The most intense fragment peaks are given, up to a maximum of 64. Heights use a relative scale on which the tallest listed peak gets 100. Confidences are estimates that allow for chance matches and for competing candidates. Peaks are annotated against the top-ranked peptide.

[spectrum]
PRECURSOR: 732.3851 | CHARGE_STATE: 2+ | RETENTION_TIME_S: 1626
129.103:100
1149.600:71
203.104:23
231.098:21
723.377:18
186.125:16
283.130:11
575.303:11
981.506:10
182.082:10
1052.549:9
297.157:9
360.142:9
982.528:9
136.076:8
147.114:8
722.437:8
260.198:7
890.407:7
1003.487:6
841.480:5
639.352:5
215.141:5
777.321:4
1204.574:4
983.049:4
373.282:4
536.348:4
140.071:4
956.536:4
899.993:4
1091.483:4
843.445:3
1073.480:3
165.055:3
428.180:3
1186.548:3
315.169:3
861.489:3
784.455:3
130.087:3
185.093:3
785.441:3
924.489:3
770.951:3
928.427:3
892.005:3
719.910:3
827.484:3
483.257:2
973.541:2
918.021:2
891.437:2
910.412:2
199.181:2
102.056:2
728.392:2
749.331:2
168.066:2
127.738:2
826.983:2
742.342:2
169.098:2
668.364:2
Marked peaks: 102.056 is a1 | 129.103 is y1-H2O | 130.087 is y1-NH3 | 136.076 is immonium Y | 147.114 is y1 | 169.098 is PA internal | 186.125 is GK internal | 260.198 is y2 | 297.157 is b3-H2O | 315.169 is b3 | 373.282 is y3 | 428.180 is PAGSD internal | 483.257 is b5 | 536.348 is y4 | 575.303 is y10^2 | 639.352 is y11^2 | 723.377 is precursor-H2O^2 | 742.342 is b8 | 910.412 is b9-H2O | 924.489 is y7 | 928.427 is b9 | 981.506 is y8 | 1052.549 is y9 | 1073.480 is b10-H2O | 1091.483 is b10 | 1149.600 is y10 | 1186.548 is b11-H2O | 1204.574 is b11
Top hit: EGKPAGSDWYLLK (secure, 99%)
Modified residues: none; Monoisotopic mass: 1462.7456 Da; Explained intensity: 63%; Bonds covered: 10 of 12; Peptide ends: one end was not made by the enzyme; Residues the ladder does not order: E1-G2, S7-D8

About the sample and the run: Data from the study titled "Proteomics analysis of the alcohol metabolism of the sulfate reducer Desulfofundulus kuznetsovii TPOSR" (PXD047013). Taxonomy: Desulfofundulus sp. TPOSR. The study asks which enzymes a newly isolated thermophilic sulfate reducer uses to oxidise methanol, since its methyl transferase operon is incomplete. Cells were grown with sulfate and methanol, ethanol or lactate as electron donor, in medium with or without cobalt and vitamin B12, and whole-cell proteomes were compared by label-free quantification. Experimental condition: strain: TPOSR (DSM 110707); genome: GCF_011393055.1; material: cells; treatment: methanol (20 mM) as electron donor; time: mid-exponential phase. Proteins were proteolysed with trypsin. How were the spectra acquired? On Orbitrap Exploris 480, using HCD.